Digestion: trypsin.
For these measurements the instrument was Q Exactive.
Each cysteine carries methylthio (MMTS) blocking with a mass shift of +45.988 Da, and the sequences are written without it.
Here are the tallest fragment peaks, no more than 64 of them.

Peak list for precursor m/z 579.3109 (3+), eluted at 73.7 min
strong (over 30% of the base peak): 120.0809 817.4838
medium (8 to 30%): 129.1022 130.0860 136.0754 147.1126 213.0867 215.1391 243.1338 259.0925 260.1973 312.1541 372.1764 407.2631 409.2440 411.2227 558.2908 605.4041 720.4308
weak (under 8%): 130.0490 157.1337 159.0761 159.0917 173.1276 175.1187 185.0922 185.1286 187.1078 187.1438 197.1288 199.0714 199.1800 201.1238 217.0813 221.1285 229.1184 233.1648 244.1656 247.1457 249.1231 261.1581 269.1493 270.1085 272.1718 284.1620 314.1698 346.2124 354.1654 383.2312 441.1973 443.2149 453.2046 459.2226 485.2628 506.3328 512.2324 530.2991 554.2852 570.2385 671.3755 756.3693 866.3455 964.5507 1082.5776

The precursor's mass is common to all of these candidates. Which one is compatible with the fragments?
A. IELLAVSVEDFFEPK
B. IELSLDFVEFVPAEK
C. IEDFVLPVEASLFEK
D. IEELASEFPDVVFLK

Candidate D.

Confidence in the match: 99%
Peak annotations: {"147.1126": "y1", "260.1973": "y2", "407.2631": "y3", "506.3328": "y4", "605.4041": "y5", "720.4308": "y6", "817.4838": "y7", "409.2440": "y7^2", "964.5507": "y8", "243.1338": "b2", "372.1764": "b3", "485.2628": "b4", "129.1022": "y1-H2O", "130.0860": "y1-NH3", "354.1654": "b3-H2O", "215.1391": "a2", "157.1337": "LA-CO internal", "159.0761": "AS internal", "185.0922": "PD-CO internal", "185.1286": "LA internal", "199.0714": "SE-H2O internal", "213.0867": "PD internal", "217.0813": "SE internal", "233.1648": "FL-CO internal", "247.1457": "VF internal", "259.0925": "EE internal", "261.1581": "FL internal", "312.1541": "PDV internal", "314.1698": "ELA internal", "346.2124": "VVF internal", "411.2227": "PDVV internal", "443.2149": "EELA internal", "459.2226": "FPDV internal", "558.2908": "PDVVF internal", "671.3755": "PDVVFL internal", "120.0809": "immonium F"}